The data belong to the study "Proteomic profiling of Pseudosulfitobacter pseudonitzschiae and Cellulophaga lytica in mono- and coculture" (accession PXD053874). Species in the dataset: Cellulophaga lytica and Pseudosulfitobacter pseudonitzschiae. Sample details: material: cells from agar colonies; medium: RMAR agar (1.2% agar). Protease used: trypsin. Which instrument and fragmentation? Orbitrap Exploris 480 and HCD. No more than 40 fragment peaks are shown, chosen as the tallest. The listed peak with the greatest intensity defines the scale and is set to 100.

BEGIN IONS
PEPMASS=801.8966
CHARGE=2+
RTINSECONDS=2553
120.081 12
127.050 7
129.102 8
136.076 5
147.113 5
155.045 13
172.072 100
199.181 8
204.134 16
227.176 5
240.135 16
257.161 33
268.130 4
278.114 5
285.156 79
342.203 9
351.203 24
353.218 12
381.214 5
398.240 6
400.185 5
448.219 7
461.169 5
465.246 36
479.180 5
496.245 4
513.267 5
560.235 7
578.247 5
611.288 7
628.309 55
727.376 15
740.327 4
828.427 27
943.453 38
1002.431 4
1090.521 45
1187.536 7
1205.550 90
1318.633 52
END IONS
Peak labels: 147.113 y1 +K, 204.134 y2 +G, 351.203 y3 +F, 465.246 y4 +N, 628.309 y5 +Y, 727.376 y6 +V, 828.427 y7 +T, 943.453 y8 +D, 1090.521 y9 +F, 1205.550 y10 +D, 1318.633 y11 +L, 172.072 b2 +GN, 285.156 b3 +I, 398.240 b4 +L, 513.267 b5 +D, 129.102 y1-H2O, 448.219 y4-NH3, 611.288 y5-NH3, 1187.536 y10-H2O, 155.045 b2-NH3, 268.130 b3-NH3, 381.214 b4-NH3, 496.245 b5-NH3, 257.161 a3, 199.181 int IL-CO, 227.176 int IL, 278.114 int YN, 342.203 int ILD, 479.180 int DFDT, 120.081 imm F, 136.076 imm Y
Rank 1: GNILDFDTVYNFGK, confident, 99%
Modifications: none
Chemical formula: C74H107N17O23
Calculated mass: 1601.7726 Da
Error: +3.8 ppm
Backbone bonds with an ion: 12 of 13
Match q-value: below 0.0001
Residues the ladder does not order: G1-N2